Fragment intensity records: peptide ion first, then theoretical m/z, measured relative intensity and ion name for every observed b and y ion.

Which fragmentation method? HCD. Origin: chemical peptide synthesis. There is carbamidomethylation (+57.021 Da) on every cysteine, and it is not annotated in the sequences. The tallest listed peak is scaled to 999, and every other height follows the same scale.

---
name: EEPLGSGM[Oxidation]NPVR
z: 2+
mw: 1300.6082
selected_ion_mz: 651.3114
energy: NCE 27
masses: [175.119,259.092,274.187,356.145,371.240,417.200,469.229,473.742,485.283,522.269,526.251,586.790,613.283,632.318,689.340,776.372,833.393,946.477,1043.530]
heights: [20,57,4,16,26,6,8,21,15,999,10,6,5,7,62,65,272,51,105]
assignment: ["y1","b2","y2","b3","y3","y8++","b4","y9++","y4","y10++","b5","y11++","b6","y5","y6","y7","y8","y9","y10"]

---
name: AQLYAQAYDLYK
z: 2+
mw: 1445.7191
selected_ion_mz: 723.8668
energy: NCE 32
masses: [147.113,200.103,310.176,313.187,423.260,450.727,476.250,486.245,538.287,547.287,567.777,675.346,701.350,746.383,772.388,900.446,909.446,971.483,1024.473,1134.547,1247.631]
heights: [44,999,97,270,84,3,33,3,100,31,2,4,92,4,121,80,1,228,1,200,136]
assignment: ["y1","b2","y2","b3","y3","y7++","b4","y8++","y4","b5","y9++","b6","y5","b7","y6","y7","b8","y8","b9","y9","y10"]

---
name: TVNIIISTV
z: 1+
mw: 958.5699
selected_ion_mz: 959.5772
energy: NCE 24
masses: [201.123,219.134,306.166,315.166,419.250,428.250,532.334,541.334,645.418,654.419,741.451,759.461,842.498]
heights: [13,8,19,133,19,662,94,999,20,691,222,27,102]
assignment: ["b2","y2","y3","b3","y4","b4","y5","b5","y6","b6","b7","y7","b8"]

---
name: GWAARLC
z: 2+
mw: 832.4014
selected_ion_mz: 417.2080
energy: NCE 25
masses: [179.048,244.108,292.133,315.145,448.234,519.271,542.283,590.308,655.367]
heights: [33,307,19,26,29,226,20,999,10]
assignment: ["y1","b2","y2","b3","y3","y4","b5","y5","b6"]

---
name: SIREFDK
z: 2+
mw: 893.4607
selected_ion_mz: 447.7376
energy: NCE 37
masses: [147.113,201.123,262.140,357.224,404.222,409.208,486.267,538.251,633.336,694.352,748.362,807.436]
heights: [879,232,233,419,18,82,525,26,312,206,999,26]
assignment: ["y1","b2","y2","b3","y6++","y3","b4","y4","b5","y5","b6","y6"]

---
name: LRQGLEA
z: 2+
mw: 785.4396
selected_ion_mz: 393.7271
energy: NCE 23
masses: [219.098,228.140,270.192,284.682,332.182,349.203,398.251,455.272,517.262,568.357,673.363,697.399]
heights: [63,44,90,34,9,50,37,318,10,999,33,572]
assignment: ["y2","b4++","b2","b5++","y3","b6++","b3","b4","y5","b5","y6","b6"]

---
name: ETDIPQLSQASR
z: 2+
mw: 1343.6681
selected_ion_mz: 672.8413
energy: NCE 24
masses: [175.119,231.098,262.151,333.188,346.124,395.214,443.741,459.209,461.247,500.283,548.279,556.261,557.796,608.320,661.363,684.320,789.421,797.404,884.436,886.474,999.558,1012.495,1083.532,1114.585,1215.633]
heights: [8,23,11,15,282,1,445,129,19,26,75,5,2,3,45,7,29,9,3,999,17,2,2,30,1]
assignment: ["y1","b2","y2","y3","b3","y7++","y8++","b4","y4","y9++","y5","b5","y10++","y11++","y6","b6","y7","b7","b8","y8","y9","b9","b10","y10","y11"]

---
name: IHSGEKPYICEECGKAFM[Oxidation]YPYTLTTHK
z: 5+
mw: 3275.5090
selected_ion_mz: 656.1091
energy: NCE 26
masses: [147.113,243.637,251.150,284.172,300.179,338.182,350.703,375.198,375.201,385.219,432.235,456.732,480.761,481.891,486.267,513.274,524.246,535.234,562.293,593.290,599.351,611.960,620.619,652.341,657.811,669.641,697.989,700.399,709.345,718.653,722.332,744.863,751.332,773.008,802.348,805.359,830.858,863.462,912.457,917.437,960.515,1046.479,1077.476,1123.578,1159.008]
heights: [68,25,719,132,68,76,105,16,16,118,16,44,463,16,406,83,49,29,52,74,472,14,101,70,116,324,339,999,29,538,100,30,32,354,48,48,22,322,21,34,340,30,33,36,49]
assignment: ["y1","y4++","b2","y2","y5++","b3","y6++","y9+++","b7++","y3","y7++","b8++","y8++","b12+++","y4","b9++","b5","b13+++","y9++","b10++","y5","y15+++","b16+++","b6","b11++","b17+++","y17+++","y6","y11++","b18+++","b12++","y12++","y18+++","b19+++","b13++","b20+++","b14++","y7","b8","y15++","y8","y17++","b18++","y9","b19++"]

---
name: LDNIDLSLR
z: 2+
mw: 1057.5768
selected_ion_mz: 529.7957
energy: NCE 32
masses: [175.119,229.118,288.203,343.161,358.719,375.235,415.740,456.245,488.319,571.272,603.346,684.356,716.430,830.473,945.500]
heights: [90,327,47,358,7,186,4,31,402,17,999,2,257,523,410]
assignment: ["y1","b2","y2","b3","y6++","y3","y7++","b4","y4","b5","y5","b6","y6","y7","y8"]

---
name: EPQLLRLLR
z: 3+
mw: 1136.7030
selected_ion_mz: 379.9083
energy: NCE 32
masses: [175.119,279.198,288.203,335.740,392.282,401.287,456.311,504.837,557.388,670.472]
heights: [308,214,89,698,999,193,616,104,6,4]
assignment: ["y1","y4++","y2","y5++","y6++","y3","y7++","y8++","y4","y5"]

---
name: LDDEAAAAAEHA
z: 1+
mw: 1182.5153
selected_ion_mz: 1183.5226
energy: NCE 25
masses: [227.114,356.156,427.194,498.231,544.225,569.268,615.262,640.305,686.299,711.342,757.336,828.373,840.385,955.412,957.416,1094.475]
heights: [489,219,583,615,70,441,171,307,309,193,435,327,243,350,474,999]
assignment: ["y2","y3","y4","y5","b5","y6","b6","y7","b7","y8","b8","b9","y9","y10","b10","b11"]

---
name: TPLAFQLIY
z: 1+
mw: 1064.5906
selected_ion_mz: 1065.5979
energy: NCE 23
masses: [295.165,312.192,383.229,408.249,530.297,536.308,658.356,683.376,754.413,771.440,867.497,884.524,964.550]
heights: [3,10,51,5,108,39,252,30,42,689,54,999,11]
assignment: ["y2","b3","b4","y3","b5","y4","b6","y5","y6","b7","y7","b8","y8"]

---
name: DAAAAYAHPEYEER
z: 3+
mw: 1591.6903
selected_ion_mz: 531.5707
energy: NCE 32
masses: [175.119,187.071,258.108,304.162,329.146,400.183,411.685,433.204,480.215,515.733,596.267,597.265,632.783,668.302,703.820,725.310,822.363,959.422,1030.459,1193.522]
heights: [136,669,294,66,64,8,63,15,232,76,68,179,323,324,263,44,999,160,86,19]
assignment: ["y1","b2","b3","y2","b4","b5","y6++","y3","y7++","y8++","y4","y9++","y10++","y11++","y12++","y5","y6","y7","y8","y9"]

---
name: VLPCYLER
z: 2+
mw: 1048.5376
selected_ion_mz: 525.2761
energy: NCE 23
masses: [175.119,213.160,304.162,310.213,370.673,417.246,419.200,470.243,475.742,580.309,633.307,740.340,746.391,837.392,875.433,950.476]
heights: [5,104,3,1,1,4,999,1,29,14,1,14,1,288,1,2]
assignment: ["y1","b2","y2","b3","y5++","y3","y6++","b4","y7++","y4","b5","y5","b6","y6","b7","y7"]